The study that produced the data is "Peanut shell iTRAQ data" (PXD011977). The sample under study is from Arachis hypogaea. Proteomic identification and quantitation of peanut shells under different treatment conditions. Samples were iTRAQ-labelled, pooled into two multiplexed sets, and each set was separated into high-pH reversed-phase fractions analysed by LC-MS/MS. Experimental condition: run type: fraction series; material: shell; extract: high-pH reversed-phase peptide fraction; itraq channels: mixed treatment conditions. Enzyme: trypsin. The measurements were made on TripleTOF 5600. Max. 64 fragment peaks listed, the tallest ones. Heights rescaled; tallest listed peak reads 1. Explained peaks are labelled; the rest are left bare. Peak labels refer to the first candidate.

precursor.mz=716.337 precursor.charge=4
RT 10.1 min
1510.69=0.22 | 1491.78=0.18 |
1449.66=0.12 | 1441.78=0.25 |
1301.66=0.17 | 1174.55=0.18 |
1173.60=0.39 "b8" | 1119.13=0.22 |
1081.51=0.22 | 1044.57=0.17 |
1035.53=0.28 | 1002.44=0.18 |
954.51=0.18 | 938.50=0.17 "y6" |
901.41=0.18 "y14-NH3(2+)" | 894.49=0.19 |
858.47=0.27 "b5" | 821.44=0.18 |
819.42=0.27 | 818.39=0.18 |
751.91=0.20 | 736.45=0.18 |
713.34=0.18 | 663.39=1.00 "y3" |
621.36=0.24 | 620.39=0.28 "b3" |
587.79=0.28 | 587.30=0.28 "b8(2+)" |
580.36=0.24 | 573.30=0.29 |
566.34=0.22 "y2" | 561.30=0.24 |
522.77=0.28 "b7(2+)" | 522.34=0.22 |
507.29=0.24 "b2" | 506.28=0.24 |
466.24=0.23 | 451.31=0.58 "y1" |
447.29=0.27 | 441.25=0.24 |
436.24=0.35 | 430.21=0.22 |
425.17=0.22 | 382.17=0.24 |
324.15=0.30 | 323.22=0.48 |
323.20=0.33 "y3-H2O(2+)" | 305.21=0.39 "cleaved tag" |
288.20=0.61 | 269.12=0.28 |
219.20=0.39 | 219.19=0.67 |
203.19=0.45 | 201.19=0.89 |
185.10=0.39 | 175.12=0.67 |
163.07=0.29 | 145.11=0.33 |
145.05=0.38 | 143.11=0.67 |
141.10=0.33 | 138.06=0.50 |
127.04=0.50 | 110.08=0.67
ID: [+304.2054]-MAITHADEPGNC[+57.0215]PEPSSTPDK[+304.2054] (90%)
Mods: an iTRAQ 8-plex tag on the N-terminus, carbamidomethylation on C12 and an iTRAQ 8-plex tag on K21; Explained intensity: 22%; Cleavages seen: 9 of 20; Neutral mass: 2861.319 Da